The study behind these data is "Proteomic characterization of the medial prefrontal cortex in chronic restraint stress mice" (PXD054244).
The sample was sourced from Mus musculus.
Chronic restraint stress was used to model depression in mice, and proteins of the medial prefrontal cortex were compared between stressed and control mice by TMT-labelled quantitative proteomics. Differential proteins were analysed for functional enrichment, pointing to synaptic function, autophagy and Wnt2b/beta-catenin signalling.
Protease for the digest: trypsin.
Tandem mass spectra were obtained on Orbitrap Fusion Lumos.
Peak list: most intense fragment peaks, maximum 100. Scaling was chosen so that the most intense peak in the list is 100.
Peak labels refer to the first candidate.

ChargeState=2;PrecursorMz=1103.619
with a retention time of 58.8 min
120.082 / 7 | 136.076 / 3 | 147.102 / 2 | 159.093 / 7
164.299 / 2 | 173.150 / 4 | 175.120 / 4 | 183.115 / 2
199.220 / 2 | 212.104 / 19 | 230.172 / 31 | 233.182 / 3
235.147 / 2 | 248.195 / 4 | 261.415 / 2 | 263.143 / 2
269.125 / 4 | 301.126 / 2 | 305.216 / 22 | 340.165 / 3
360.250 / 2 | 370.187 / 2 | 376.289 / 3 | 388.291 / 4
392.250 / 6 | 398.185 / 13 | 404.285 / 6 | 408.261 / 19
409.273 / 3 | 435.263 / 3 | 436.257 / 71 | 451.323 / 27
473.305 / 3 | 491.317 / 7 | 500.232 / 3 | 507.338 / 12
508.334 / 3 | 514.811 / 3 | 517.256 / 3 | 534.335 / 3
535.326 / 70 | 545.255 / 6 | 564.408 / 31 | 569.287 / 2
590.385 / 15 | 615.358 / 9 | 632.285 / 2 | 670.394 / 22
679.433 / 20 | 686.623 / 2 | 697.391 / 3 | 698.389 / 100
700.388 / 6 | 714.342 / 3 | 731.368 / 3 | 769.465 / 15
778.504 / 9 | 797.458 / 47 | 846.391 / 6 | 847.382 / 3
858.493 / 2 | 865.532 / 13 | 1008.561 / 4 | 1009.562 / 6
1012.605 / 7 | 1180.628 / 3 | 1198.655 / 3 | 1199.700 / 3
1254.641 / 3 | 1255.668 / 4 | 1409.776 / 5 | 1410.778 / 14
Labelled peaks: 451.323 = y1, 564.408 = y2, 679.433 = y3, 778.504 = y4, 865.532 = y5, 1012.605 = y6, 1409.776 = y9, 436.257 = b1, 535.326 = b2, 698.389 = b3, 797.458 = b4, 1008.561 = b6, 408.261 = a1, 670.394 = a3, 769.465 = a4, 212.104 = internal PN, 398.185 = internal PNW, 545.255 = internal PNWF, 632.285 = internal PNWFS, 120.082 = Imm-F, 136.076 = Imm-Y, 159.093 = Imm-W, 305.216 = intact tag
Candidates:
* (tmtpro)-MVYVPNWFSVDLK(tmtpro), probability 99%
PTMs: a TMTpro tag on the N-terminus and a TMTpro tag on K13
Monoisotopic mass: 2205.2153 Da
Backbone bonds with an ion: 11 of 12
Source protein: WD repeat-containing protein 48 (Wdr48, Q8BH57)
Residues: 413-425
Taxon: Mus musculus
Measured neutral mass: 2205.223 Da
Order not fixed by the main ion series: P5-N6